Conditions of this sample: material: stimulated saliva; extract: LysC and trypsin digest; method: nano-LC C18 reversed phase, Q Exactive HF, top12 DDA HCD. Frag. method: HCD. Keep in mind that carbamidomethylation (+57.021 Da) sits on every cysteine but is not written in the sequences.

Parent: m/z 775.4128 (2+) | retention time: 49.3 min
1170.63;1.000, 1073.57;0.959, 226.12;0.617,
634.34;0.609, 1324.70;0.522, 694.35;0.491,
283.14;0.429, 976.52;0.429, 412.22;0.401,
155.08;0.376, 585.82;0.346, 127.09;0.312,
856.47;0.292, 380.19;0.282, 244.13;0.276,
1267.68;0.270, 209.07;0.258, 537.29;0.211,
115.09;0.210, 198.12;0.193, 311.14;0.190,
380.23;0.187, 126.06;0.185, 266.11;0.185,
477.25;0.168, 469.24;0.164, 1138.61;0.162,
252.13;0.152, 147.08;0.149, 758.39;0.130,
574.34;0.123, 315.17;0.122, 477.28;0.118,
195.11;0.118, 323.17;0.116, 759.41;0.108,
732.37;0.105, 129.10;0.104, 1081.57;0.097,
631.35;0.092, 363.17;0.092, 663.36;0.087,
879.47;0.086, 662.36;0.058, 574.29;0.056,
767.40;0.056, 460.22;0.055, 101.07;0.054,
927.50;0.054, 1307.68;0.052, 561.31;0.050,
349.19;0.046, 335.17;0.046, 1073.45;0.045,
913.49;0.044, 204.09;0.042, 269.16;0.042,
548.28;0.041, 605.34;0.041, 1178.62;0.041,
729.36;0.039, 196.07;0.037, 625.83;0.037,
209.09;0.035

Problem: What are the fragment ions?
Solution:
| m/z | ion |
|---|---|
| 147.08 | y1 |
| 315.17 | y3 |
| 412.22 | y4 |
| 469.24 | y5 |
| 694.35 | y7 |
| 879.47 | y9 |
| 976.52 | y10 |
| 1073.57 | y11 |
| 537.29 | y11(2+) |
| 1170.63 | y12 |
| 585.82 | y12(2+) |
| 1267.68 | y13 |
| 634.34 | y13(2+) |
| 1324.70 | y14 |
| 226.12 | b2 |
| 283.14 | b3 |
| 380.19 | b4 |
| 477.25 | b5 |
| 856.47 | b9 |
| 1081.57 | b11 |
| 1138.61 | b12 |
| 625.83 | y13-17(2+) |
| 1307.68 | y14-17 |
| 209.09 | b2-17 |
| 266.11 | b3-17 |
| 363.17 | b4-17 |
| 460.22 | b5-17 |
| 198.12 | a2 |
| 127.09 | int(GP-28) |
| 155.08 | int(GP) |
| 195.11 | int(PP) |
| 252.13 | int(GPP) |
| 323.17 | int(GPPA) |
| 349.19 | int(GPPP) |
| 380.23 | int(PPGK) |
| 477.28 | int(PPPGK) |
| 548.28 | int(PQGPPA) |
| 574.34 | int(PPPPGK) |
| 605.34 | int(PPGKPQ) |
| 101.07 | Imm-Q |

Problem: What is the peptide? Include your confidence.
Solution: PQGPPPPGKPQGPPAQ - 99%

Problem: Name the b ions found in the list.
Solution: b2, b3, b4, b5, b9, b11 and b12.

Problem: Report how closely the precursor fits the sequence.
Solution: m/z calculated: 775.4097. Resulting error: +4.0 ppm.

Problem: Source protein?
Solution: Basic salivary proline-rich protein 1 (PRB1, P04280), residues 312 to 327.